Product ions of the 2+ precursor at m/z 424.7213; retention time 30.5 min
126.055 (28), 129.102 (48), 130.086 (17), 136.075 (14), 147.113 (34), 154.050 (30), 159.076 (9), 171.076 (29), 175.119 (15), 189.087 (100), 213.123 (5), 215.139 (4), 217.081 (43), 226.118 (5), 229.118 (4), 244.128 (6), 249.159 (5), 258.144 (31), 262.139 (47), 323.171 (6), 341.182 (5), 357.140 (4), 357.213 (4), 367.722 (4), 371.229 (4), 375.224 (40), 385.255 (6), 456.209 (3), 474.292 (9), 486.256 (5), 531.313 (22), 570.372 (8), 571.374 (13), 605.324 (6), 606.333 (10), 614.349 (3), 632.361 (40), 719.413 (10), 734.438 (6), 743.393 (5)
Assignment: SETGVLDK
Confidence in the match: very strong
Mods: none
Chemical formula: C35H61N9O15
Mass error: -0.8 ppm
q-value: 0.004
Observed mass: 847.428 Da
Stretches of unproven order: S1-E2
What each peak is:
126.055 28 unknown
129.102 48 y1-H2O
130.086 17 y1-NH3
136.075 14 unknown
147.113 34 y1
154.050 30 unknown
159.076 9 internal-TG
171.076 29 unknown
175.119 15 unknown
189.087 100 a2
213.123 5 unknown
215.139 4 unknown
217.081 43 b2
226.118 5 unknown
229.118 4 internal-LD
244.128 6 y2-H2O
249.159 5 unknown
258.144 31 internal-TGV
262.139 47 y2
323.171 6 unknown
341.182 5 unknown
357.140 4 b4-H2O
357.213 4 y3-H2O
367.722 4 unknown
371.229 4 internal-TGVL
375.224 40 y3
385.255 6 unknown
456.209 3 b5-H2O
474.292 9 y4
486.256 5 unknown
531.313 22 y5
570.372 8 unknown
571.374 13 unknown
605.324 6 unknown
606.333 10 unknown
614.349 3 y6-H2O
632.361 40 y6
719.413 10 unknown
734.438 6 unknown
743.393 5 y7-H2O

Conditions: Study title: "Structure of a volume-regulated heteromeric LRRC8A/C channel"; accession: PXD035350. Organisms in this study: Homo sapiens and Mus musculus. The proteins were cleaved with trypsin. Mass spectrometer: Orbitrap Exploris 480.